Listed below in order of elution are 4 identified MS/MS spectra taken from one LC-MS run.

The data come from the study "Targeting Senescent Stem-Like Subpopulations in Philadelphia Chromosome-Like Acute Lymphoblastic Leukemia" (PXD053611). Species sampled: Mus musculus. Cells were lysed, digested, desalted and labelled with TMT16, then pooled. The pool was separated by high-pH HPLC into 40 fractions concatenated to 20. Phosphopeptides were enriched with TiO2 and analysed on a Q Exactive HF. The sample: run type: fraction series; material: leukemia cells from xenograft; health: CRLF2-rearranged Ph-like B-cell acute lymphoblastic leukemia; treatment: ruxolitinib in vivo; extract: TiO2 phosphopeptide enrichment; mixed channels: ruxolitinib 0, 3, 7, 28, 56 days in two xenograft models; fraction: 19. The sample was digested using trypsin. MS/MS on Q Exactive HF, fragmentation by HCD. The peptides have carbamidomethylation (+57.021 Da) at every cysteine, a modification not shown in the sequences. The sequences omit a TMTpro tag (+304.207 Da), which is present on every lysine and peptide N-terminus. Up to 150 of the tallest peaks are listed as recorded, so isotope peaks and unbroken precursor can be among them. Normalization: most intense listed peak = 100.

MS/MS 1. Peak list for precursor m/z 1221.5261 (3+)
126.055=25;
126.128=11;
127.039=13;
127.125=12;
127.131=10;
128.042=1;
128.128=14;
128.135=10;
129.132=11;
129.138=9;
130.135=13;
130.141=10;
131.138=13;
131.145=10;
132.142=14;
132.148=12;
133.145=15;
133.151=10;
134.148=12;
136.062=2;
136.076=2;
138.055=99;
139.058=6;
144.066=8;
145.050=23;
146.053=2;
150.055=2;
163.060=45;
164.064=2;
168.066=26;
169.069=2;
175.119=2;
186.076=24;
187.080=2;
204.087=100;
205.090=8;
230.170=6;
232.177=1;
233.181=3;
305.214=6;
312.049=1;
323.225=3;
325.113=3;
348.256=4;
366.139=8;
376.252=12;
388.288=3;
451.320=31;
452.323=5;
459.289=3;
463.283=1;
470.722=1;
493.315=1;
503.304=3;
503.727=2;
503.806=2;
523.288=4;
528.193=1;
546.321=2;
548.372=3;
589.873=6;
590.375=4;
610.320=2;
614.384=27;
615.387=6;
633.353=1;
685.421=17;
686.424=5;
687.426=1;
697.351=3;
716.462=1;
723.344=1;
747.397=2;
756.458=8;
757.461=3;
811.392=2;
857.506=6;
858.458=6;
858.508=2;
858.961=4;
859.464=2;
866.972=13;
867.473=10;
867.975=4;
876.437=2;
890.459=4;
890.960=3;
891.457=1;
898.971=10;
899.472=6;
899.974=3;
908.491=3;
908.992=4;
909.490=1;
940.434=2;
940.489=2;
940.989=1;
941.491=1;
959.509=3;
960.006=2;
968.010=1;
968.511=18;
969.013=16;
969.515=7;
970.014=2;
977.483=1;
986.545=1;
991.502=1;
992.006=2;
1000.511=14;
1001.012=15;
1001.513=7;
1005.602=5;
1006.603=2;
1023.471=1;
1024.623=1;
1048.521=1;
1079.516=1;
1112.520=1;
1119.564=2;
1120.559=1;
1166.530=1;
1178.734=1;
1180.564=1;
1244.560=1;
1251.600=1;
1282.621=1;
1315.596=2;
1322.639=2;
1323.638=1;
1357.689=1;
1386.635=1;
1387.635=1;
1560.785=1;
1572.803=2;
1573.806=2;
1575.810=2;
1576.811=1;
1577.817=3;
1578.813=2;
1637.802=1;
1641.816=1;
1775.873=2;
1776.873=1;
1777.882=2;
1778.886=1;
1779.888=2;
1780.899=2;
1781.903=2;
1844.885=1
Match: AM(ox)SSN(HexNAc2Hex9)ETAAYK with an M+1 precursor [90%]
Modified residues: oxidation on M2 and an N-glycan of composition HexNAc2Hex9 on N5
Calculated monoisotopic mass: 3660.5613 Da
Measured neutral mass: 3661.556 Da (M+1 peak)
Interpreted peaks: 204.087 HexNAc, 138.055 HexNAc fragment, 451.320 y1, 614.384 y2, 168.066 HexNAc-2H2O, 186.076 HexNAc-H2O, 685.421 y3, 133.145 reporter ion, 1001.012 Y1^2+ iso1, 1000.511 Y1^2+, 132.142 reporter ion, 128.128 reporter ion, 130.135 reporter ion, 131.138 reporter ion, 127.125 reporter ion, 376.252 b1, 134.148 reporter ion, 132.148 reporter ion, 129.132 reporter ion, 126.128 reporter ion, 131.145 reporter ion, 130.141 reporter ion, 127.131 reporter ion, 133.151 reporter ion, 128.135 reporter ion, 898.971 Y0^2+, 129.138 reporter ion, 205.090 HexNAc iso1, 756.458 y4, 144.066 HexNAc fragment, 366.139 HexHexNAc, 1001.513 Y1^2+ iso2, 305.214 cleaved tag, 899.472 Y0^2+ iso1, 139.058 HexNAc fragment iso1, 615.387 y2 iso1, 857.506 y5, 686.424 y3 iso1, 452.323 y1 iso1, 523.288 b2, 348.256 a1, 899.974 Y0^2+ iso2, 459.289 b2-CH4SO, 757.461 y4 iso1, 697.351 b4, 187.080 HexNAc-H2O iso1, 169.069 HexNAc-2H2O iso1, 858.508 y5 iso1, 876.437 b6-CH4SO, 546.321 b3-CH4SO, 610.320 b3, 747.397 b5-CH4SO, 1119.564 b9-CH4SO, 136.076 Y immonium, 940.434 b6, 811.392 b5, 986.545 y6, 1048.521 b8-CH4SO, 977.483 b7-CH4SO, 633.353 b4-CH4SO, 1112.520 b8, 1357.689 y10-CH4SO, 1282.621 b10-CH4SO, 528.193 Hex2HexNAc, 687.426 y3 iso2, 1120.559 b9-CH4SO iso1, 1166.530 b9-NH3, 1023.471 b7-H2O

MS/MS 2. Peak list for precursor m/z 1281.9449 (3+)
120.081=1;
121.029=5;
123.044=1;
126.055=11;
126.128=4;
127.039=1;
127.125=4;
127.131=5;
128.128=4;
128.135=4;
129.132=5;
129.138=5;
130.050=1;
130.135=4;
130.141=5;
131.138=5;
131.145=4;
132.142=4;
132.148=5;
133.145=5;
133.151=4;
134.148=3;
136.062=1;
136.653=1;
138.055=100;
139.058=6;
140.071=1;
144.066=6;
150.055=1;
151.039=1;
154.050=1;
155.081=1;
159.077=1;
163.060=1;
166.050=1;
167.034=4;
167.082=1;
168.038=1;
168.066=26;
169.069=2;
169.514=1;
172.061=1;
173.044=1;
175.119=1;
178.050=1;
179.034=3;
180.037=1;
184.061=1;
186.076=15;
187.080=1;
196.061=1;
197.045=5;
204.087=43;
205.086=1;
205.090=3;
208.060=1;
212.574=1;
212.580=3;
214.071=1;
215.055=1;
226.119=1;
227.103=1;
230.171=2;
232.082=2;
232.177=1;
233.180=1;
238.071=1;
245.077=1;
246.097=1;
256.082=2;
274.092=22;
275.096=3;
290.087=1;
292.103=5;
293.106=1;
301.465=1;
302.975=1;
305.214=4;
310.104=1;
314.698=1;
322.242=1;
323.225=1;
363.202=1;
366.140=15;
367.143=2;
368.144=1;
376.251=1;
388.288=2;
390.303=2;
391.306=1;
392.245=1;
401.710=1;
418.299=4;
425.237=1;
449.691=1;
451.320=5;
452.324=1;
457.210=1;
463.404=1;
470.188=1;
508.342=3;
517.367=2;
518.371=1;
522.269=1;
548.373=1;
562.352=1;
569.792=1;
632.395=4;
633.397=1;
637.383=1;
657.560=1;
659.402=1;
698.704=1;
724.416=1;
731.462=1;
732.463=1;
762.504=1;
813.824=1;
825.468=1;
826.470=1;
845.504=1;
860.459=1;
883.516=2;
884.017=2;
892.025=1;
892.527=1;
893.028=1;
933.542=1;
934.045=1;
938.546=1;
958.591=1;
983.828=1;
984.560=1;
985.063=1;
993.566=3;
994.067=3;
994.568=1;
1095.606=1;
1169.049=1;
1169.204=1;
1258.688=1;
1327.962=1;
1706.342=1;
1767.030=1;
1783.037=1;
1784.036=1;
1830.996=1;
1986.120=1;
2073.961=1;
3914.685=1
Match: IVDVNLTSEGK carrying about 2061 Da of N-glycan of unsettled composition [90%]
Measured neutral mass: 3842.813 Da
Interpreted peaks: 138.055 HexNAc fragment, 204.087 HexNAc, 168.066 HexNAc-2H2O, 366.140 HexHexNAc, 186.076 HexNAc-H2O, 139.058 HexNAc fragment iso1, 144.066 HexNAc fragment, 129.138 reporter ion, 127.131 reporter ion, 129.132 reporter ion, 130.141 reporter ion, 132.148 reporter ion, 131.138 reporter ion, 133.145 reporter ion, 451.320 y1, 127.125 reporter ion, 132.142 reporter ion, 128.128 reporter ion, 133.151 reporter ion, 632.395 b3, 128.135 reporter ion, 126.128 reporter ion, 131.145 reporter ion, 305.214 cleaved tag, 130.135 reporter ion, 418.299 b1, 134.148 reporter ion, 508.342 y2, 994.067 Y1^2+ iso1, 993.566 Y1^2+, 205.090 HexNAc iso1, 169.069 HexNAc-2H2O iso1, 367.143 HexHexNAc iso1, 390.303 a1, 517.367 b2, 825.468 y5, 187.080 HexNAc-H2O iso1, 892.025 Y0^2+, 724.416 y4, 731.462 b4, 994.568 Y1^2+ iso2, 892.527 Y0^2+ iso1, 452.324 y1 iso1, 633.397 b3 iso1, 893.028 Y0^2+ iso2, 518.371 b2 iso1, 732.463 b4 iso1, 391.306 a1 iso1, 826.470 y5 iso1, 368.144 HexHexNAc iso2

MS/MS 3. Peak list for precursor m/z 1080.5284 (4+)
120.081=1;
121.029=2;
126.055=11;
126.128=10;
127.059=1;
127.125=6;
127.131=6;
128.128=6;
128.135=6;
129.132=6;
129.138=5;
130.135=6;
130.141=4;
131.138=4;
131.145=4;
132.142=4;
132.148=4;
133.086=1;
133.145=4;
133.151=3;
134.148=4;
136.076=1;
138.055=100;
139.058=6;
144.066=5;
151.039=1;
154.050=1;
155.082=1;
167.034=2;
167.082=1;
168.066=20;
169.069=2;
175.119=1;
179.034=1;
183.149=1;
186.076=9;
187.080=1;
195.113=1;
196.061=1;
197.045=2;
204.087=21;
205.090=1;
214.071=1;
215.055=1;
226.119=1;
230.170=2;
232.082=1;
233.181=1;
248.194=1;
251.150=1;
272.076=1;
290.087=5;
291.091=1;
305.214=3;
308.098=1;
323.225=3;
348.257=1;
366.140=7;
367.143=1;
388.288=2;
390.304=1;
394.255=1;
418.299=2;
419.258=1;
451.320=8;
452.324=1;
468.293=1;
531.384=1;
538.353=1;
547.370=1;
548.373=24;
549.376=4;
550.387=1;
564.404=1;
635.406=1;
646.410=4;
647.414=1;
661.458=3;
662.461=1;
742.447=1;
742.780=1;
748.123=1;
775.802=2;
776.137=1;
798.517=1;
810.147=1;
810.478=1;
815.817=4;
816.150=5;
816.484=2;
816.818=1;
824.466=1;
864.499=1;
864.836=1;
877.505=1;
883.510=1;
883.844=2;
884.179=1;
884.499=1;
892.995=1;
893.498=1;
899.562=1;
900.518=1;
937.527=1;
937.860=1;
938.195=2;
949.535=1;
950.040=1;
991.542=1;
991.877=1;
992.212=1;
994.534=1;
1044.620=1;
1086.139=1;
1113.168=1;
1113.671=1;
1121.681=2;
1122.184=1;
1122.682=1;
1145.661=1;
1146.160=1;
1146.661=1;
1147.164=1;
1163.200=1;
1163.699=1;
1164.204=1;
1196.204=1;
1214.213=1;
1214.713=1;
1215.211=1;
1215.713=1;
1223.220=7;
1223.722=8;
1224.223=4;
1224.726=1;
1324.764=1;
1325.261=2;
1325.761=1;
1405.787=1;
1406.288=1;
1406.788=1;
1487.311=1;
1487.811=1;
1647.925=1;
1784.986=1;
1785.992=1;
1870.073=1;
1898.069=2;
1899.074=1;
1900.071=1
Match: LLDLSRNNLTHLPK, glycosylated (about 2077 Da of glycan, composition uncertain) [90%]
Measured neutral mass: 4318.084 Da
Interpreted peaks: 138.055 HexNAc fragment, 548.373 y2, 204.087 HexNAc, 168.066 HexNAc-2H2O, 126.128 reporter ion, 186.076 HexNAc-H2O, 451.320 y1, 1223.722 Y1^2+ iso1, 366.140 HexHexNAc, 1223.220 Y1^2+, 128.128 reporter ion, 127.131 reporter ion, 127.125 reporter ion, 129.132 reporter ion, 128.135 reporter ion, 139.058 HexNAc fragment iso1, 130.135 reporter ion, 144.066 HexNAc fragment, 129.138 reporter ion, 816.150 Y1^3+ iso1, 549.376 y2 iso1, 1224.223 Y1^2+ iso2, 815.817 Y1^3+, 131.145 reporter ion, 132.148 reporter ion, 131.138 reporter ion, 132.142 reporter ion, 130.141 reporter ion, 646.410 b3, 134.148 reporter ion, 133.145 reporter ion, 133.151 reporter ion, 305.214 cleaved tag, 661.458 y3, 883.844 Y2^3+ iso1, 418.299 b1, 816.484 Y1^3+ iso2, 169.069 HexNAc-2H2O iso1, 938.195 Y3^3+ iso2, 1121.681 Y0^2+, 937.860 Y3^3+ iso1, 937.527 Y3^3+, 1405.787 Y3^2+, 205.090 HexNAc iso1, 1406.288 Y3^2+ iso1, 1122.184 Y0^2+ iso1, 883.510 Y2^3+, 452.324 y1 iso1, 798.517 y4, 1224.726 Y1^2+ iso3, 367.143 HexHexNAc iso1, 884.179 Y2^3+ iso2, 187.080 HexNAc-H2O iso1, 647.414 b3 iso1, 662.461 y3 iso1, 1122.682 Y0^2+ iso2, 816.818 Y1^3+ iso3, 1406.788 Y3^2+ iso2, 251.150 internal HL

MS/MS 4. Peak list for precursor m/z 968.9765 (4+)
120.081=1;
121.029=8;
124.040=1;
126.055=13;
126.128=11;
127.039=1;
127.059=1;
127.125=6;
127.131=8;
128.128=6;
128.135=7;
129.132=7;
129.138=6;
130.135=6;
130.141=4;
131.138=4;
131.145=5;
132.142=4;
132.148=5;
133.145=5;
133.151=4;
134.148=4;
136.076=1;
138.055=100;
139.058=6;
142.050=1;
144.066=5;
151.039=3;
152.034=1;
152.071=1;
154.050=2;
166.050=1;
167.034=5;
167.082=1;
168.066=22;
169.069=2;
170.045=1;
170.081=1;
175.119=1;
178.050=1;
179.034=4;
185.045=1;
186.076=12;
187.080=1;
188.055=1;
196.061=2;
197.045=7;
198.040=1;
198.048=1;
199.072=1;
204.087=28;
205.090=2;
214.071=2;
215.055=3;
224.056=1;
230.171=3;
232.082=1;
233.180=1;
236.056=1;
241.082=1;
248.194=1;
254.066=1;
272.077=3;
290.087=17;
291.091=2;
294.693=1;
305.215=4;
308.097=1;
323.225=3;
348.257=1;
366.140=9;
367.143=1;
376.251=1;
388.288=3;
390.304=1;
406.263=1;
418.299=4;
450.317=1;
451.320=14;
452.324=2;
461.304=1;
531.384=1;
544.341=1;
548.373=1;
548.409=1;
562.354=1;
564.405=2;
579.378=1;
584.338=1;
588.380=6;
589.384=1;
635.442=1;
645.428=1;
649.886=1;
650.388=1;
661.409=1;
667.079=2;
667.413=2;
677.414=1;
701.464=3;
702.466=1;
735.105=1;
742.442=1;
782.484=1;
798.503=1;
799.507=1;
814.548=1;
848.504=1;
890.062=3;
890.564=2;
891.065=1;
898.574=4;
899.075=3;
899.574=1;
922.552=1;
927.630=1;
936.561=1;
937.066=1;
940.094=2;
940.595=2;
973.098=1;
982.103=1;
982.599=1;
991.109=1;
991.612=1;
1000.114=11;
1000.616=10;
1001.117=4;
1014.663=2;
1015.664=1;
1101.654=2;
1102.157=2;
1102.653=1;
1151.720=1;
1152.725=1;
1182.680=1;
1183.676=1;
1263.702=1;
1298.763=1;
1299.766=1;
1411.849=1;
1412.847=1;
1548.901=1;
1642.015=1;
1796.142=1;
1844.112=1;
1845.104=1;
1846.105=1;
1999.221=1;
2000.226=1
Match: LLNHSLLLHK, glycosylated (about 2077 Da of glycan, composition uncertain) [90%]
Measured neutral mass: 3871.877 Da
Interpreted peaks: 138.055 HexNAc fragment, 204.087 HexNAc, 168.066 HexNAc-2H2O, 451.320 y1, 186.076 HexNAc-H2O, 1000.114 Y1^2+, 126.128 reporter ion, 1000.616 Y1^2+ iso1, 366.140 HexHexNAc, 127.131 reporter ion, 129.132 reporter ion, 128.135 reporter ion, 127.125 reporter ion, 588.380 y2, 128.128 reporter ion, 129.138 reporter ion, 139.058 HexNAc fragment iso1, 130.135 reporter ion, 144.066 HexNAc fragment, 132.148 reporter ion, 133.145 reporter ion, 131.145 reporter ion, 133.151 reporter ion, 898.574 Y0^2+, 132.142 reporter ion, 131.138 reporter ion, 134.148 reporter ion, 305.215 cleaved tag, 130.141 reporter ion, 1001.117 Y1^2+ iso2, 418.299 b1, 701.464 y3, 899.075 Y0^2+ iso1, 452.324 y1 iso1, 667.079 Y1^3+, 667.413 Y1^3+ iso1, 205.090 HexNAc iso1, 1102.157 Y2^2+ iso1, 1101.654 Y2^2+, 1014.663 y6, 169.069 HexNAc-2H2O iso1, 814.548 y4, 531.384 b2, 1999.221 Y1, 390.304 a1, 589.384 y2 iso1, 2000.226 Y1 iso1, 367.143 HexHexNAc iso1, 1182.680 Y3^2+, 187.080 HexNAc-H2O iso1, 899.574 Y0^2+ iso2, 1102.653 Y2^2+ iso2, 702.466 y3 iso1, 1015.664 y6 iso1